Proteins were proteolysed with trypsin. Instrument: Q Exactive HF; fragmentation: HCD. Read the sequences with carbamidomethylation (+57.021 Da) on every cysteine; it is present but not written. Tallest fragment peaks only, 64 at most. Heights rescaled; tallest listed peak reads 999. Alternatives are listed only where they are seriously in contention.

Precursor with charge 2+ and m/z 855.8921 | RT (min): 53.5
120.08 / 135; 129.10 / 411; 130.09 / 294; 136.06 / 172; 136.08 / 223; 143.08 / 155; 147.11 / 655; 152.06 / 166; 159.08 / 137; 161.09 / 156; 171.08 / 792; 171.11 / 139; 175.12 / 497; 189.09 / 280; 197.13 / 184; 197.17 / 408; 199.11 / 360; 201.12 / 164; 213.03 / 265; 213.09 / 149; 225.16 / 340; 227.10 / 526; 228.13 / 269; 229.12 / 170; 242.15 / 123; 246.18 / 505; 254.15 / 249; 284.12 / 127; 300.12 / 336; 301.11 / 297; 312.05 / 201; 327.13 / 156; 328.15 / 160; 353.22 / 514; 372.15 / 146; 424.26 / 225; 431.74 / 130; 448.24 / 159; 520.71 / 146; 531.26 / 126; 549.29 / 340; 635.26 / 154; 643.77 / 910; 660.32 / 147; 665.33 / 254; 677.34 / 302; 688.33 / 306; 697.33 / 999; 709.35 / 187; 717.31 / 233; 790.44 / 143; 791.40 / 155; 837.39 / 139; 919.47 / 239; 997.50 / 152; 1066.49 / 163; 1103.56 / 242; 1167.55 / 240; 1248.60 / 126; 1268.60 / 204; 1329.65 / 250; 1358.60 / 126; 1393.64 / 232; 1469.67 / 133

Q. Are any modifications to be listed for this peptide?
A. Yes. What should be reported: oxidation on M7.

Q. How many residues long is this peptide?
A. Its length is 15 residues.

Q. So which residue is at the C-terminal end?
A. Lysine, K.

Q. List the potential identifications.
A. STEPETM(+15.99)EIQTSDVK [99%]

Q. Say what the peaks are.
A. {"y1-H2O": 129.10, "y1-NH3": 130.09, "y1": 147.11, "a2": 161.09, "b2-H2O": 171.08, "b2": 189.09, "y2": 246.18, "b3-H2O": 300.12, "int TEP": 328.15, "y4": 448.24, "y5": 549.29, "y6-NH3": 660.32, "y12-CH4SO++": 665.33, "y6": 677.34, "y12-H2O++": 688.33, "y12++": 697.33, "int PETM(+15.99)EI": 717.31, "y7": 790.44, "y8": 919.47, "y10-CH4SO": 1103.56, "y10": 1167.55, "y12-CH4SO": 1329.65, "y12": 1393.64}

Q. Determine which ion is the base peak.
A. You are looking at y12++ at m/z 697.33, which corresponds to the last 12 residues (PETMEIQTSDVK), charge 2+.

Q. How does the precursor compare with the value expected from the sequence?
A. Calculated m/z: 855.8906; error: +1.8 ppm.

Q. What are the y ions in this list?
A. y1, y2, y4, y5, y6, y7, y8, y10 and y12.

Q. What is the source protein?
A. Uncharacterized integrin beta-like protein C05D9.3 (C05D9.3, Q9GYK2, Caenorhabditis elegans), residues 133 to 147.